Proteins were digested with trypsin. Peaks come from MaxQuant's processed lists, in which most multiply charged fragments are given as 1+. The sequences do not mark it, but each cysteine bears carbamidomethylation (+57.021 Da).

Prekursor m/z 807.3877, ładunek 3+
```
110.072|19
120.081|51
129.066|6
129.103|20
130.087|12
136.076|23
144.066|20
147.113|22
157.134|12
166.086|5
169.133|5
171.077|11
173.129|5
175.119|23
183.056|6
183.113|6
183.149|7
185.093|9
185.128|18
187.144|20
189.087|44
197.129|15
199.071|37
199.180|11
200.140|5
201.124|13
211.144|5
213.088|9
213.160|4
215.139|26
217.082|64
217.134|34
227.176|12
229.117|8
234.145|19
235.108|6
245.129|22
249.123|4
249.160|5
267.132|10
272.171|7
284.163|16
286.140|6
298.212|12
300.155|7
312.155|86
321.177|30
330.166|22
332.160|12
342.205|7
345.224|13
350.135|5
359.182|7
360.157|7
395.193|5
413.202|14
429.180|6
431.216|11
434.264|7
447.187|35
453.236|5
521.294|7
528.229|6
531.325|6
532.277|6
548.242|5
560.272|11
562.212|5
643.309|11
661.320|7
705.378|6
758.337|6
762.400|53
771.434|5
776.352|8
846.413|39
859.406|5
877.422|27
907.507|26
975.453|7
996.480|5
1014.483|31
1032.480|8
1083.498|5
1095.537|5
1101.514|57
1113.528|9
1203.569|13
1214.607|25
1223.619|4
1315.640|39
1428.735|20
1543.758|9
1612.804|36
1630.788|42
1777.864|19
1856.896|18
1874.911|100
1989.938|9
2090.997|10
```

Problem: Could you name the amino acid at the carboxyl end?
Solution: It is lysine (K).

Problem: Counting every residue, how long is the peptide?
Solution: 23 amino acid residues.

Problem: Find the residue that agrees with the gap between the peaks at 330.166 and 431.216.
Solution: The observed gap, 101.050, agrees with the residue mass of threonine (T), 101.048.

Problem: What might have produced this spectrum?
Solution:
* DTLTDPFSDLTLSHDGPSSLSSK 99%

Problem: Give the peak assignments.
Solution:
ion	m/z
imm(H)	110.072
imm(F)	120.081
y1-H2O	129.103
y1-NH3	130.087
y1	147.113
internal LS-CO	173.129
internal LS-H2O	183.113
internal PS	185.093
internal TL-CO	187.144
a2	189.087
internal TL-H2O	197.129
b2-H2O	199.071
internal LS	201.124
internal DP	213.088
internal TL	215.139
b2	217.082
internal PF-CO	217.134
internal DL	229.117
y2	234.145
internal FS	235.108
internal PF	245.129
b3-H2O	312.155
y3	321.177
b3	330.166
internal PFS	332.160
internal FSD	350.135
internal DPF	360.157
b4-H2O	413.202
b4	431.216
y4	434.264
internal DPFS	447.187
y5	521.294
b5-H2O	528.229
internal PFSDL	560.272
internal PFSDLT	661.320
y7	705.378
y8	762.400
y9-H2O	859.406
y9	877.422
y10-H2O	996.480
y10	1014.483
y11-H2O	1083.498
y11	1101.514
y12	1214.607
y13	1315.640
y14	1428.735
y16	1630.788
y17	1777.864
y18-H2O	1856.896
y18	1874.911
y19	1989.938
y20	2090.997